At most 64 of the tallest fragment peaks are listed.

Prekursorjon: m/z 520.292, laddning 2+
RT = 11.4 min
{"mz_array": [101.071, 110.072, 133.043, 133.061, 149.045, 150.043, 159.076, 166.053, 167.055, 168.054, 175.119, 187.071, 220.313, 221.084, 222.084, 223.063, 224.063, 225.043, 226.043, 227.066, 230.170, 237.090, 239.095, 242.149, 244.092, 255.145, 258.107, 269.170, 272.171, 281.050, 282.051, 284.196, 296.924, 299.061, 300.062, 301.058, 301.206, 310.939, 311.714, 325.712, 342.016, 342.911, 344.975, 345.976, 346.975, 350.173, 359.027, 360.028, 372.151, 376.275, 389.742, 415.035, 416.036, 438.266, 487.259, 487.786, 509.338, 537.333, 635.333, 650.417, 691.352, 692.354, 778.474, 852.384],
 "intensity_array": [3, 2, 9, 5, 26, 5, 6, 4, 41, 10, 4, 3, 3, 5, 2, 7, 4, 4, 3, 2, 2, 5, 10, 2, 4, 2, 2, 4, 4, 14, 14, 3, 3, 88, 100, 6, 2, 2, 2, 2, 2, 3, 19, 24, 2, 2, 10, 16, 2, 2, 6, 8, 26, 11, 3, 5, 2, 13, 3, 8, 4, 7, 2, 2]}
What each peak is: imm(Q) at 101.071, imm(H) at 110.072, y1 at 133.061, tag ion at 230.170, y2-H2O at 244.092, b1 at 301.206, b4²⁺ at 325.712, y3-H2O at 372.151, b5²⁺ at 389.742, b2 at 438.266, a3 at 509.338, b3 at 537.333, b4 at 650.417, b5 at 778.474
Proposed peptide: [TMT6plex]-AHVIQEN
Confidence: 75%

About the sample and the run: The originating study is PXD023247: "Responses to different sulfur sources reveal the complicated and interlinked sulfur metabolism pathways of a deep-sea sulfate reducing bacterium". This one is from Oceanidesulfovibrio marinus. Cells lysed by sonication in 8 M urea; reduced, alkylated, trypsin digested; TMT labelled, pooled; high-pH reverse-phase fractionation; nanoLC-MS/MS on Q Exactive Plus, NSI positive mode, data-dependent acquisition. Sample conditions: run type: fraction series; strain: CS1; material: cells. Proteins were cut into peptides with trypsin. Mass spectrometer Q Exactive Plus, fragmentation HCD.